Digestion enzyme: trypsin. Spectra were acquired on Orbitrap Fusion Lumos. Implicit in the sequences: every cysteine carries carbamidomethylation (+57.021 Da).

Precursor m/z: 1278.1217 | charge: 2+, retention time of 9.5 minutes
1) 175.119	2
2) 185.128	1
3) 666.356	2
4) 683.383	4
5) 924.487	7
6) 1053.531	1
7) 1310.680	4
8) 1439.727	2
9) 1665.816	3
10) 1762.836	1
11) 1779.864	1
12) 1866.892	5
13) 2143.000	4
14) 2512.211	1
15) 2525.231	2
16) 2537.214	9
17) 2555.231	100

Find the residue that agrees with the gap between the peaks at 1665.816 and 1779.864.
The residue mass of asparagine (N) is 114.043, which matches the gap of 114.048.

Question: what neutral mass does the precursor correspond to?
Multiplying (m/z − 1.00728) by 2 gives a neutral mass of 2554.229 Da.

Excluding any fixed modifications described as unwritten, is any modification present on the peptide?
No, there is none to report.

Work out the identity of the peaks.
2555.231 precursor | 924.487 y9 | 1866.892 y17 | 683.383 y6 | 2143.000 y19 | 1310.680 y12 | 1665.816 y15 | 175.119 y1 | 666.356 y6-NH3 | 1439.727 y13 | 1053.531 y10 | 1762.836 y16-NH3 | 185.128 b2 | 1779.864 y16

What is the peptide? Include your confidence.
ALVEFESNPEETREPGSPPSVQR - high, 99%

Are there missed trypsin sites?
The sequence shows 1: after R13.

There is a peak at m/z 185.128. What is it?
Identity of m/z 185.128: b2 - the first 2 residues (AL), charge 1+.

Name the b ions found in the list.
b2.